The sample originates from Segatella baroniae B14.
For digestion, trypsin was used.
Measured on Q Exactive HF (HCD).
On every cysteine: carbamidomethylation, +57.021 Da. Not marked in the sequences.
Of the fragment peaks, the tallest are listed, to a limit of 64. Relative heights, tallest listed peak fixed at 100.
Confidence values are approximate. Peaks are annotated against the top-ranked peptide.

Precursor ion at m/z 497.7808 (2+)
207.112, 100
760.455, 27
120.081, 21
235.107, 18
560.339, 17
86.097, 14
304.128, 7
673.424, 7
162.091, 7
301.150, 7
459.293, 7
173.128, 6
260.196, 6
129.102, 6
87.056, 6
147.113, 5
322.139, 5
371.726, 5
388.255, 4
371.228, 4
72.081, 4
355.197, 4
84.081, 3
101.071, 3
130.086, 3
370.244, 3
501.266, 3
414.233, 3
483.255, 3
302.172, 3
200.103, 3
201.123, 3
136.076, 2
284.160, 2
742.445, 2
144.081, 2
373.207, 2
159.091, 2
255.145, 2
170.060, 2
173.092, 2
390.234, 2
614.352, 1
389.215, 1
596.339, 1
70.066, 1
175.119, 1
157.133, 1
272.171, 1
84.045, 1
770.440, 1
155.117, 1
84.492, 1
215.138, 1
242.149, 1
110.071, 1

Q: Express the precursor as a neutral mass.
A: (m/z − 1.00728) × 2 = 993.547 Da.

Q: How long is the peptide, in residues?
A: Number of residues: 9.

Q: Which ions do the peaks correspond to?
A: 147.113 = y1 | 260.196 = y2 | 388.255 = y3 | 459.293 = y4 | 560.339 = y5 | 673.424 = y6 | 760.455 = y7 | 235.107 = b2 | 322.139 = b3 | 129.102 = y1-H2O | 130.086 = y1-NH3 | 370.244 = y3-H2O | 371.228 = y3-NH3 | 742.445 = y7-H2O | 371.726 = y7-H2O(2+) | 304.128 = b3-H2O | 207.112 = a2 | 173.092 = internal TA | 173.128 = internal SL-CO | 200.103 = internal AQ | 201.123 = internal SL | 215.138 = internal LT | 242.149 = internal QL | 284.160 = internal SLT-H2O | 301.150 = internal TAQ | 302.172 = internal SLT | 373.207 = internal SLTA | 414.233 = internal LTAQ | 84.045 = imm(Q-NH3) | 84.081 = imm(K-NH3) | 86.097 = imm(L/I) | 101.071 = imm(Q) | 120.081 = imm(F)

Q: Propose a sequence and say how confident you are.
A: SFSLTAQLK - almost certain, 99%

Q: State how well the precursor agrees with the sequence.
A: -2.5 ppm, based on a calculated m/z of 497.7820.

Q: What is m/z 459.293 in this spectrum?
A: m/z 459.293 is assigned as y4, that is, the last 4 residues (AQLK), charge 1+.

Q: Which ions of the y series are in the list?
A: y1, y2, y3, y4, y5, y6 and y7.